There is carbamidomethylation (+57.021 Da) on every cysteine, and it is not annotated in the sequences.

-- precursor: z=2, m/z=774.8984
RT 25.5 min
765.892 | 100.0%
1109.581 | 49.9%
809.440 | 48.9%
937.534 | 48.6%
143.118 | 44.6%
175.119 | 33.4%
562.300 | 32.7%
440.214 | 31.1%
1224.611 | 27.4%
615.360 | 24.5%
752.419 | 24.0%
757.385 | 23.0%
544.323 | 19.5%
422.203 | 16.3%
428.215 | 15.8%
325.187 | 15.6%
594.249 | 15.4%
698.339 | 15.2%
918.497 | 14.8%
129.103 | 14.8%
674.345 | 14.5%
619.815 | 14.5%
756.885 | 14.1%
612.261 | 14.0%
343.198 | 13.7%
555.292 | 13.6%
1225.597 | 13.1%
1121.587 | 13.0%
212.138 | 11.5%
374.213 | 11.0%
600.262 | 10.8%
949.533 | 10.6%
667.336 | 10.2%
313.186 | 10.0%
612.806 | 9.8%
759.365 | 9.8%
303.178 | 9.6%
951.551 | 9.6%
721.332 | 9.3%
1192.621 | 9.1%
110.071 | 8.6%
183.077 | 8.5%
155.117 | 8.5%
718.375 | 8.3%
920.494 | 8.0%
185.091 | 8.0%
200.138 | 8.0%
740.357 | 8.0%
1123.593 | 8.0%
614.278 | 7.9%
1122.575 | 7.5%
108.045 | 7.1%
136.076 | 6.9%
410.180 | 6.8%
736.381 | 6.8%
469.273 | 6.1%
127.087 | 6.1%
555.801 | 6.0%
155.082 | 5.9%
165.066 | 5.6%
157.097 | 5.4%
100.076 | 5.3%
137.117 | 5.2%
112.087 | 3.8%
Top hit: [Carbamyl]-PGKNGDKGHAGLAGAR
How sure: 90%
Mods: carbamylation on the N-terminus | Share of listed intensity explained: 41% | Protein match: Collagen alpha-2(I) chain (COL1A2, P08123) | Taxon: Homo sapiens | Order not fixed by the main ion series: P1-N4, G5-D6, G11-L12, G14-A15
Marked peaks: p-H2O^2 765.892, y12 1109.581, y9 809.440, y10 937.534, y1 175.119, y7 615.360, y8 752.419, y6 544.323, y12^2 555.292, y4 374.213, internal AGLA 313.186, y3 303.178, immonium H 110.071, y10-NH3 920.494, y10^2 469.273, immonium R-NH3 112.087

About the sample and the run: Sample origin: Homo sapiens. The sample: material: breast tumour tissue (FFPE) spiked with super-SILAC mix. Precursor fragmentation: HCD.